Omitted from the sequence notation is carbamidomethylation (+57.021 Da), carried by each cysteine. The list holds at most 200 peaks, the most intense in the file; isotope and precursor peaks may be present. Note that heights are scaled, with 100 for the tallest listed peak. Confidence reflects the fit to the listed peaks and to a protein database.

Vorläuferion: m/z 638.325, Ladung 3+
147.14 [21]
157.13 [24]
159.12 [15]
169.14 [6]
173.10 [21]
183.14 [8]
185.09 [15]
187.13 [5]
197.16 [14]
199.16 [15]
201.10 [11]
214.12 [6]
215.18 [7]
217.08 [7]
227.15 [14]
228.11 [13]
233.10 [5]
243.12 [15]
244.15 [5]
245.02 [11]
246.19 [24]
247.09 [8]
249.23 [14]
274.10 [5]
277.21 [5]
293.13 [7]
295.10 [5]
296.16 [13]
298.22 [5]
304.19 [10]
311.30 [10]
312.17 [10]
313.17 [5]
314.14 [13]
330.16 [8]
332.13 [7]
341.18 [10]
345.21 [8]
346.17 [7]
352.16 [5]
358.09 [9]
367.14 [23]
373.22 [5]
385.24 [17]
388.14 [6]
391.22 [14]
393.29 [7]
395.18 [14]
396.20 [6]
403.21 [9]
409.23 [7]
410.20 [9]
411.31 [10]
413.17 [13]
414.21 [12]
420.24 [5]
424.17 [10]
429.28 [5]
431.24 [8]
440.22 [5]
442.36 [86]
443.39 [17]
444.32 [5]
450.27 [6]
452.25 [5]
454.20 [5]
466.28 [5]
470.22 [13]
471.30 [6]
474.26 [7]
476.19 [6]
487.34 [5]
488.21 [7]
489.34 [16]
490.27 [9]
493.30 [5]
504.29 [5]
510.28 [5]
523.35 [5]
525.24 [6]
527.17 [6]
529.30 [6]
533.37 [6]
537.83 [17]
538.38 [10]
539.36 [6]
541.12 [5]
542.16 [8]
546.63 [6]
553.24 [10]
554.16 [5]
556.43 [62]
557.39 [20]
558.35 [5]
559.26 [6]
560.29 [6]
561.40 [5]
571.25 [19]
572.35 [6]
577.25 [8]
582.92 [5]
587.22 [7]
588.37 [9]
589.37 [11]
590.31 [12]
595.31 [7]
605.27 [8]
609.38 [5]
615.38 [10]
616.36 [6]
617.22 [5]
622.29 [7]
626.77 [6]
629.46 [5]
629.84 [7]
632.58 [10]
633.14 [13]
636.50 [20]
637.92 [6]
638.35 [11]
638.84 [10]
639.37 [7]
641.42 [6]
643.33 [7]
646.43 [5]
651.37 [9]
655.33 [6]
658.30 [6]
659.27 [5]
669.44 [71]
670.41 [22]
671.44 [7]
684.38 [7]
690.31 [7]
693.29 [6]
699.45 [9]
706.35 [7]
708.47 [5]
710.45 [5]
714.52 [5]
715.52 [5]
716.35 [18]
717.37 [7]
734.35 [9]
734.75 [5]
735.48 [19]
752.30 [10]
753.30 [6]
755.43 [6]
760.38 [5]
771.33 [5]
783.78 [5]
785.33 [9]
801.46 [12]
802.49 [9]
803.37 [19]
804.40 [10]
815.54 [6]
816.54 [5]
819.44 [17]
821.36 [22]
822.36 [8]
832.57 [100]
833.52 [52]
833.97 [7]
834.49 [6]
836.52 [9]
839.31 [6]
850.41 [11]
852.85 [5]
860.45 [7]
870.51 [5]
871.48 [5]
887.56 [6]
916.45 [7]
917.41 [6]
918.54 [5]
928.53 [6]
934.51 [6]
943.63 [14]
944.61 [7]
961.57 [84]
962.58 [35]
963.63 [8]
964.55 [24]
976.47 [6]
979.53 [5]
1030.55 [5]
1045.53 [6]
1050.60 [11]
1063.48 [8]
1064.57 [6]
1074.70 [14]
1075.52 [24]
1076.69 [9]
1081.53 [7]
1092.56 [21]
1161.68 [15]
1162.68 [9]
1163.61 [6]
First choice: EDSVGTYSLEYLNPVVK, very high, 99%
Modifications: none
Formula: C86H133N19O30
Matched intensity: 39%
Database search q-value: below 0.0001
Source protein: DNA polymerase sliding clamp (pcn, A9A2X4)
Organism: Nitrosopumilus maritimus
Neutral mass: 1911.953 Da
Residues whose order the peaks leave open: E1-D2
What each peak is: 147.14 is y1 | 217.08 is a2 | 245.02 is b2 | 246.19 is y2 | 304.19 is a3 | 314.14 is b3-H2O | 332.13 is b3 | 345.21 is y3 | 403.21 is a4 | 413.17 is b4-H2O | 431.24 is b4 | 442.36 is y4 | 443.39 is y4 iso1 | 470.22 is b5-H2O | 488.21 is b5 | 537.83 is y9^2 | 556.43 is y5 | 557.39 is y5 iso1 | 571.25 is b6-H2O | 572.35 is b6-H2O iso1 | 589.37 is b6 | 669.44 is y6 | 670.41 is y6 iso1 | 734.35 is b7-H2O | 752.30 is b7 | 753.30 is b7 iso1 | 821.36 is b8-H2O | 822.36 is b8-H2O iso1 | 832.57 is y7 | 833.52 is y7 iso1 | 839.31 is b8 | 961.57 is y8 | 962.58 is y8 iso1 | 1074.70 is y9 | 1081.53 is b10 | 1161.68 is y10 | 1162.68 is y10 iso1

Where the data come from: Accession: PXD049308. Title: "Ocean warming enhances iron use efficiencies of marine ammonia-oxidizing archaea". Sampled organism(s): Nitrosopumilus maritimus SCM1. Conditions of this sample: strain: SCM1; material: whole cells; medium: trace metal clean medium with 1 mM ammonia. Proteins were subjected to digestion with trypsin. These spectra were measured on Orbitrap Fusion. Fragment m/z values are accurate only to about 0.5.